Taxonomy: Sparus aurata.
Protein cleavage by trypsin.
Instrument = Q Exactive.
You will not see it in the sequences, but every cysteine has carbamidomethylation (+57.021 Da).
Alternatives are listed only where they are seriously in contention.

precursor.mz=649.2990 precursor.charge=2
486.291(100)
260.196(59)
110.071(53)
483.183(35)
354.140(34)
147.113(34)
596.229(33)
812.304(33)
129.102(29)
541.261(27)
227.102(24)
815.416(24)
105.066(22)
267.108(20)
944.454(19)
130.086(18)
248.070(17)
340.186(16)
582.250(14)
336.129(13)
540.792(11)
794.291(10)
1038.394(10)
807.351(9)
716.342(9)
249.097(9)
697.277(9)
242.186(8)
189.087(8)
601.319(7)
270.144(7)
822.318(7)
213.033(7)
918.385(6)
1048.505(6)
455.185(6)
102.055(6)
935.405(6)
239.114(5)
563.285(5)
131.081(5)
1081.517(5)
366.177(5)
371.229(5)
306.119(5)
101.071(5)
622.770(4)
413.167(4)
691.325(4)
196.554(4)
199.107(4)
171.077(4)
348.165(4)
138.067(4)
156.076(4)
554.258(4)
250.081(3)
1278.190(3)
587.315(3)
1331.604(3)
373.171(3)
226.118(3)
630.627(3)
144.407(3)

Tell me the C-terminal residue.
K (lysine).

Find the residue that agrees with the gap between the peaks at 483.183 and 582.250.
Gap: 99.067 | Match: valine (V) | Residue mass: 99.068

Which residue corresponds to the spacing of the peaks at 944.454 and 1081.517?
That is a gap of 137.063, so it matches histidine (H) (residue mass 137.059).

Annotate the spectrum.
102.055,immonium E
110.071,immonium H
129.102,y1-H2O
130.086,y1-NH3
147.113,y1
189.087,a2
199.107,PE-CO internal
227.102,PE internal
239.114,EH-CO internal
242.186,y2-H2O
249.097,EH-H2O internal
260.196,y2
267.108,EH internal
336.129,b3-H2O
340.186,PEL internal
348.165,HEV-H2O internal
354.140,b3
366.177,HEV internal
371.229,y3-H2O
455.185,b8(2+)
483.183,b4
486.291,y4
541.261,y9(2+)
554.258,a5
582.250,b5
601.319,y5
697.277,b6
716.342,y6
794.291,b7-H2O
812.304,b7
815.416,y7
944.454,y8
1038.394,b9
1081.517,y9

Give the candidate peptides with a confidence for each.
SEHEVDDPELK - 99%

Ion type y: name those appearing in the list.
y1, y2, y4, y5, y6, y7, y8 and y9.

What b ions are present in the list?
b3, b4, b5, b6, b7, b8 and b9.

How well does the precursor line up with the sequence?
Theoretical m/z 649.2990; mass error +0.1 ppm.

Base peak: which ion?
m/z 486.291 is identified as y4, representing the last 4 residues (PELK), charge 1+.